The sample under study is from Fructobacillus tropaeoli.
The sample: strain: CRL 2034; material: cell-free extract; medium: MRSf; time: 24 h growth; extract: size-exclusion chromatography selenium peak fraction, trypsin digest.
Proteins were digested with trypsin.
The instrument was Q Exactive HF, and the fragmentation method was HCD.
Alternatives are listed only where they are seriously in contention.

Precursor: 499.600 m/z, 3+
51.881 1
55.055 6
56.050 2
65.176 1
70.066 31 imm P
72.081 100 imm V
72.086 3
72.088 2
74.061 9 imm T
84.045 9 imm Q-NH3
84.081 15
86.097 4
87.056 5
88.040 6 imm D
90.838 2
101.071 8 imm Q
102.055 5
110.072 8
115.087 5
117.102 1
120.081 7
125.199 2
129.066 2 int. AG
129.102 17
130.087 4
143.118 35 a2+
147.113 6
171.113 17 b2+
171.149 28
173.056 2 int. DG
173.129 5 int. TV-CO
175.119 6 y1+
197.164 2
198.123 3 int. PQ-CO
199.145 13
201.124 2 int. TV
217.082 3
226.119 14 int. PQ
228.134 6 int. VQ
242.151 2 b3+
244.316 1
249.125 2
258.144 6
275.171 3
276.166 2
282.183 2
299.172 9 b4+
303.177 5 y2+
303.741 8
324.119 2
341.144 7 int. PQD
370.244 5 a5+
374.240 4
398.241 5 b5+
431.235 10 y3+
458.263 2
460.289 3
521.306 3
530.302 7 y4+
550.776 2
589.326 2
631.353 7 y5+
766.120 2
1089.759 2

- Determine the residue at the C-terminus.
  Arginine (R)

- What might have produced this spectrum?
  {"AVAGVPQDGATVQQR": "99%"}

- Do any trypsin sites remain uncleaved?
  No.

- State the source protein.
  Outer membrane porin OmpC/OmpF/PhoE (OmpC) (R53137_KAKDMLNK_00056, A0ABN9YI05), residues 30 to 44; number of other genes with the same peptide: 1.

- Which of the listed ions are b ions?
  b2, b3, b4 and b5.

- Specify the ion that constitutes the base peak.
  The peak at m/z 72.081 comes from imm V, that is, the immonium ion of valine.